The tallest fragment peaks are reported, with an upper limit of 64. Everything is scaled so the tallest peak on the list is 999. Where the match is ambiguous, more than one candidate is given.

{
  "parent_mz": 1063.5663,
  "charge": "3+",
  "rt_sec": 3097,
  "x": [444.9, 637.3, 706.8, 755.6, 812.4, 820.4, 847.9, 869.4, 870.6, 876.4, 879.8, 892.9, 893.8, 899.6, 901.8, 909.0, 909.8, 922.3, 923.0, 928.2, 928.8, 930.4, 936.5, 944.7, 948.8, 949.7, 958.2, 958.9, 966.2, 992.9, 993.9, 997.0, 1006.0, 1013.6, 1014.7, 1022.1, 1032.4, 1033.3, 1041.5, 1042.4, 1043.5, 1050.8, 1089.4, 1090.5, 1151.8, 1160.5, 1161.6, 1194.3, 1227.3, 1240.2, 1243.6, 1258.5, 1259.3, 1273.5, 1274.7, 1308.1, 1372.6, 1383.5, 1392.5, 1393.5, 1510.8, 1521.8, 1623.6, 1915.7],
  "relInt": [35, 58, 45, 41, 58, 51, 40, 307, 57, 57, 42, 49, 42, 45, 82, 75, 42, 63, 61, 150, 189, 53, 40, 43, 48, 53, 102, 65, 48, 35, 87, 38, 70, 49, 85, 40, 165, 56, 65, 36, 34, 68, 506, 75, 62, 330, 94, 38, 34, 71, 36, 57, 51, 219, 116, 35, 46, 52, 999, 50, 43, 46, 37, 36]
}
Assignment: EYIPAVEAGLRDAMENGVLAGYPLVDVKAK
Posterior probability: 90%
Modifications: none
Chemical formula: C143H230N36O44S
Monoisotopic mass: 3187.6587 Da
Mass error: +5.7 ppm
Bond coverage: 10 of 29
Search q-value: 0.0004
Observed mass: 3187.677 Da
Ion assignments: y27++ (1392.5), y10+ (1089.4), y11+ (1160.5), y8+ (869.4), y12+ (1273.5), y18-H2O++ or y27+++ (928.8), y9+ (1032.4), b18++ (958.2), y11+ M+1 (1161.6), y10+ M+1 (1090.5), b17++ (909.0), b20-H2O++ (1041.5), y12++ (637.3), y8+ M+1 (870.6), y24++ (1258.5), y9+ M+1 (1033.3), b9+ (930.4), b18+ (1915.7), y25++ (1308.1)

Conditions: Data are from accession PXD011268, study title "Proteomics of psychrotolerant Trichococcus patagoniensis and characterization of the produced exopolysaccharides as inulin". Taxonomy: Trichococcus patagoniensis. The sample: strain: DSM 18806T; material: cells; treatment: growth at 0 °C; extract: French press lysate, in-gel tryptic digest; fraction: gel slice b. The proteins were cleaved with trypsin. Data were collected with CID fragmentation on LTQ Orbitrap. Expect fragment mass errors of up to 0.5 m/z.